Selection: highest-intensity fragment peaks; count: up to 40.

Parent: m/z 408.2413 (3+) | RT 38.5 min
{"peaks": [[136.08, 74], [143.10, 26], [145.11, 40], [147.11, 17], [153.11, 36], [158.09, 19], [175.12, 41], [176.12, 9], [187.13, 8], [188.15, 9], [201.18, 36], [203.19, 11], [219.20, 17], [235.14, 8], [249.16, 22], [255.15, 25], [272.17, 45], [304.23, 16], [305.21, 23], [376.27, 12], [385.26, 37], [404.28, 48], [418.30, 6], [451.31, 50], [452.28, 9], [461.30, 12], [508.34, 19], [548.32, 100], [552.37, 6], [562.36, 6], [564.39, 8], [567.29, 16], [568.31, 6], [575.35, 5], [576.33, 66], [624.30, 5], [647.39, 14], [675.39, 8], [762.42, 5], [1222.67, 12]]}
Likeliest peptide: [iTRAQ8plex]-VGDVYIPR [confident]
Monoisotopic mass: 1221.7024 Da
Mass error: -0.3 ppm
Intensity explained: 56%
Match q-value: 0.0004
Neutral mass: 1221.702 Da
Stretches of unproven order: none
Peak annotations:
ion	m/z
y1	175.12
y2	272.17
y3	385.26
y4	548.32
y5	647.39
y6	762.42
b1	404.28
b2	461.30
b3	576.33
b4	675.39
y1-NH3	158.09
y2-NH3	255.15
immonium Y	136.08
cleaved tag	305.21

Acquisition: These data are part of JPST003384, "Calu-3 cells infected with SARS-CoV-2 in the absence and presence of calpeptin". Biological source: Homo sapiens. Digestion enzyme: trypsin. Which instrument? TripleTOF 5600.